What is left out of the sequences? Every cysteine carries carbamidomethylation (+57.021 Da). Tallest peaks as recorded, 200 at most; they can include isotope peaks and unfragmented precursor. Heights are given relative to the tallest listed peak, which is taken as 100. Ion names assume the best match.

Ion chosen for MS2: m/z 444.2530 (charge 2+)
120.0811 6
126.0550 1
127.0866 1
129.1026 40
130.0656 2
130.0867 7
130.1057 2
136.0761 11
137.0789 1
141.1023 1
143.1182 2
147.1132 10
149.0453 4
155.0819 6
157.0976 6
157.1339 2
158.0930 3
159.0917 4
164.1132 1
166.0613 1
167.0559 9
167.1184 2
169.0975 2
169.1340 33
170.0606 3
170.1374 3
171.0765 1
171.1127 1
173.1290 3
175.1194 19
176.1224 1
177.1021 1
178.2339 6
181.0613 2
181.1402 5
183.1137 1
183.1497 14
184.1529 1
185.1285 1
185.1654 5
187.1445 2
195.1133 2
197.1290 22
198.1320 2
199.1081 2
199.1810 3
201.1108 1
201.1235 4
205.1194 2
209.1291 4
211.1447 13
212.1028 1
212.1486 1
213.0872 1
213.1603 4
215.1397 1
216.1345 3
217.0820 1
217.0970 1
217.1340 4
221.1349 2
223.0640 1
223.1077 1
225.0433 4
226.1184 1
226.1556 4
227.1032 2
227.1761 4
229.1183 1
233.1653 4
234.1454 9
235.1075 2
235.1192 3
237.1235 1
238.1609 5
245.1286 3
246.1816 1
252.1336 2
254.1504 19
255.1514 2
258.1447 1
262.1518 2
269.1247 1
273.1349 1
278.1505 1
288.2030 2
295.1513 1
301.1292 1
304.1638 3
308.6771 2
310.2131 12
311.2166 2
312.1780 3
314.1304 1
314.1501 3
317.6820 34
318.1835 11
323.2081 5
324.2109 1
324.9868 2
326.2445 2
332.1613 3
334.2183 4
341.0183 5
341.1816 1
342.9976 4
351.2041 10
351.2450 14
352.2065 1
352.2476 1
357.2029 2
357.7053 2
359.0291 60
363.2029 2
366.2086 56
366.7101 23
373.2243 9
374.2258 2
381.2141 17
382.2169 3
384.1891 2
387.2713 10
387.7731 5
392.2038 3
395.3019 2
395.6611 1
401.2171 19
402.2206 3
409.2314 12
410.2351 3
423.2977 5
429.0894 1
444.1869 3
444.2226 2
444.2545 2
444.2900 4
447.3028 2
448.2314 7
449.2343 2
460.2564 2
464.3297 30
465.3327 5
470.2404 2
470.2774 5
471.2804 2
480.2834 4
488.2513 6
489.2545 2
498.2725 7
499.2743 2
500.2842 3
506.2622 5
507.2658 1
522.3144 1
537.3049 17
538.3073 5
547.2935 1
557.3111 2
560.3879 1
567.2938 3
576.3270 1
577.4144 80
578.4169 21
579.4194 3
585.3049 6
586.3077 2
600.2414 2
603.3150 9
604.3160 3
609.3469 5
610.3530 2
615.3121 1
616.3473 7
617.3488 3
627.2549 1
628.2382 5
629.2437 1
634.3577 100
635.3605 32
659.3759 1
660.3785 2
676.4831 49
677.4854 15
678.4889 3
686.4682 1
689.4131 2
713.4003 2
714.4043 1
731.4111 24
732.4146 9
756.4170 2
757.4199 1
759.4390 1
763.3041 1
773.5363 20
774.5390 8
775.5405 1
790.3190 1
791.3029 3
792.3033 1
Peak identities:
120.0811: immonium F
129.1026: a1+
130.0867: y1-NH3+
130.1057: a1+ 13C
147.1132: y1+
157.0976: b1+
216.1345: y2-H2O+
226.1556: a2+
234.1454: y2+
252.1336: internal PPG
254.1504: b2+
255.1514: b2+ 13C
304.1638: internal GVF
308.6771: y6-H2O++
317.6820: y6++
318.1835: y6++ 13C
323.2081: a3+
324.2109: a3+ 13C
351.2041: b3+
352.2065: b3+ 13C
357.2029: y7-H2O++
357.7053: y7-H2O++ 13C
363.2029: y3-H2O+
366.2086: y7++
366.7101: y7++ 13C
381.2141: y3+
382.2169: y3+ 13C
401.2171: internal PGVF
402.2206: internal PGVF 13C
444.2545: precursor++
480.2834: y4+
488.2513: internal PGVFS
489.2545: internal PGVFS 13C
498.2725: internal PPGVF
499.2743: internal PPGVF 13C
537.3049: y5+
538.3073: y5+ 13C
585.3049: internal PPGVFS
586.3077: internal PPGVFS 13C
616.3473: y6-H2O+
617.3488: y6-H2O+ 13C
634.3577: y6+
635.3605: y6+ 13C
713.4003: y7-H2O+
714.4043: y7-H2O+ 13C
731.4111: y7+
732.4146: y7+ 13C
Rank 1: [+43.0058]-IPPGVFSK
Probability: 0.80

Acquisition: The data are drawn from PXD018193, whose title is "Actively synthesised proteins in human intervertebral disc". The sample is from Homo sapiens. Proteins were digested with trypsin. How were the spectra acquired? On Orbitrap Fusion Lumos, using HCD.